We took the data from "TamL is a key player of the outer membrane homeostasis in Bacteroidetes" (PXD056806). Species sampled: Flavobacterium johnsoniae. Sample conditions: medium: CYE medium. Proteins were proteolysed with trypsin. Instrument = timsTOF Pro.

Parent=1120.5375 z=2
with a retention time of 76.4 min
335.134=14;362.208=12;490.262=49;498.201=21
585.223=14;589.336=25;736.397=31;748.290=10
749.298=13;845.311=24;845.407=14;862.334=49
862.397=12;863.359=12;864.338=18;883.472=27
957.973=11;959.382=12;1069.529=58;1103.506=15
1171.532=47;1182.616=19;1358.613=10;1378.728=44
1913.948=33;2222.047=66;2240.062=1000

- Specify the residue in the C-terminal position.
  Lysine, K.

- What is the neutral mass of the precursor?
  Taking the proton mass 1.00728 off the m/z and then multiplying by 2 gives 2239.060 Da.

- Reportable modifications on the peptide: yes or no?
  No, there is none to report.

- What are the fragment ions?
  362.208 = y(3) +NTK | 490.262 = y(4) +Q | 589.336 = y(5) +V | 736.397 = y(6) +F | 883.472 = y(7) +F | 1069.529 = y(9) +GE | 1182.616 = y(10) +I | 1378.728 = y(12) +PV | 1913.948 = y(17) | 498.201 = b(4) | 585.223 = b(5) +S | 748.290 = b(6) +Y | 862.334 = b(7) +N | 959.382 = b(8) +P | 1171.532 = b(10) +VI | 845.311 = b(7)-NH3 | 2240.062 = precursor | 335.134 = internal YGN

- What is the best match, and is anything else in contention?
  1. YYGNSYNPVIGEFFVQNTK | firm, 99%